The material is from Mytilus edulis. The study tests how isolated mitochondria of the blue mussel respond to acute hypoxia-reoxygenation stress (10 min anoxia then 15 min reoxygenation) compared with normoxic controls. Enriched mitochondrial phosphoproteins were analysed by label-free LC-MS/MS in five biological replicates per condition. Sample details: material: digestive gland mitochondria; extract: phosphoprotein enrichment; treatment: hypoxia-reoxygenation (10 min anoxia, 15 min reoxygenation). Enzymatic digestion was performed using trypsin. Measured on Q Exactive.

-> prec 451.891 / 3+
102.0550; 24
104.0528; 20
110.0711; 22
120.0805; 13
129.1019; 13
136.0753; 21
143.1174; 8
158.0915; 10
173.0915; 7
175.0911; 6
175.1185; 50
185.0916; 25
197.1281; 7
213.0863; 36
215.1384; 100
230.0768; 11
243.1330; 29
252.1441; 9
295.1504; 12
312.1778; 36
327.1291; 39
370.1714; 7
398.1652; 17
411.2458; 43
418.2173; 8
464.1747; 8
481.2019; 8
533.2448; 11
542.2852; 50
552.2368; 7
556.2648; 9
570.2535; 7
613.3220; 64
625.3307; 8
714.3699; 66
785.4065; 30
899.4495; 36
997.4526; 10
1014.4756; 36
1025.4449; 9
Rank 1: LEPDNATAMVHR, near certain
Calculated mass: 1352.6507 Da; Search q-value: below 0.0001; Source protein: TOM70 (MEDL_47687, A0A8S3U2T2); Protein positions: 306-317; Stretches of unproven order: L1-E2
Interpreted peaks: 215.14 -> a2; 714.37 -> y6; 613.32 -> y5; 175.12 -> y1; 542.29 -> y4; 411.25 -> y3; 327.13 -> int PDN; 899.45 -> y8; 312.18 -> y2; 1014.48 -> y9; 213.09 -> int PD; 785.41 -> y7; 243.13 -> b2; 185.09 -> int PD-CO; 102.06 -> imm E; 110.07 -> imm H; 104.05 -> imm M; 398.17 -> int PDNA; 295.15 -> y2-NH3; 230.08 -> int DN; 997.45 -> y9-NH3; 158.09 -> y1-NH3; 556.26 -> y10++; 173.09 -> int AT; 570.25 -> int PDNATA